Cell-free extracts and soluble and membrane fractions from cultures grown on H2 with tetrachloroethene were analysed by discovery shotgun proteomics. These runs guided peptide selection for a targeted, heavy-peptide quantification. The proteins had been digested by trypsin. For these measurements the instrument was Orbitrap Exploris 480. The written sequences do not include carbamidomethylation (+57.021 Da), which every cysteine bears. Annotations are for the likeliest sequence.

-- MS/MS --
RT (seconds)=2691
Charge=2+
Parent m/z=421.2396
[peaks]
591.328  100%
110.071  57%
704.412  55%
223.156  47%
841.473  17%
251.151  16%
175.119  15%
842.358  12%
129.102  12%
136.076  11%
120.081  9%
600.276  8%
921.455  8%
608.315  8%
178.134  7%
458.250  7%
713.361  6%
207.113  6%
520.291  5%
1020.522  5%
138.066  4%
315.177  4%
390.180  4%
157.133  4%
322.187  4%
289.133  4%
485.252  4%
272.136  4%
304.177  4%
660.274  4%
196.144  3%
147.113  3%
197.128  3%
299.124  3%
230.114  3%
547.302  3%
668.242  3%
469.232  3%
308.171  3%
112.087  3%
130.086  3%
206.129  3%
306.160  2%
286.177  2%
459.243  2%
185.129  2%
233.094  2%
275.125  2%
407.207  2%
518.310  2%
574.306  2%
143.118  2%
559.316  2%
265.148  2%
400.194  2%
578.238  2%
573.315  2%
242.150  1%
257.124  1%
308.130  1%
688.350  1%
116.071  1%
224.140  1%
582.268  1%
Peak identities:
ion	m/z
y1 +R	175.119
y2 +M	306.160
y3 +T	407.207
y4 +L	520.291
y5 +A	591.328
y6 +I	704.412
b2 +HI	251.151
b3 +A	322.187
y2-NH3	289.133
y3-NH3	390.180
y5-H2O	573.315
y5-NH3	574.306
b3-H2O	304.177
b5-H2O	518.310
a2	223.156
parent	841.473
int IA-CO	157.133
int IA	185.129
int TM	233.094
int ALT	286.177
imm H	110.071
imm R-NH3	112.087
Best candidate: HIALTMR (prob. 99%)
Mods: none
Monoisotopic mass: 840.4640 Da
Precursor error: +0.8 ppm
Share of listed intensity explained: 67%
Cleavages seen: 6 of 6
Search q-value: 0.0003
Residues the ladder does not order: none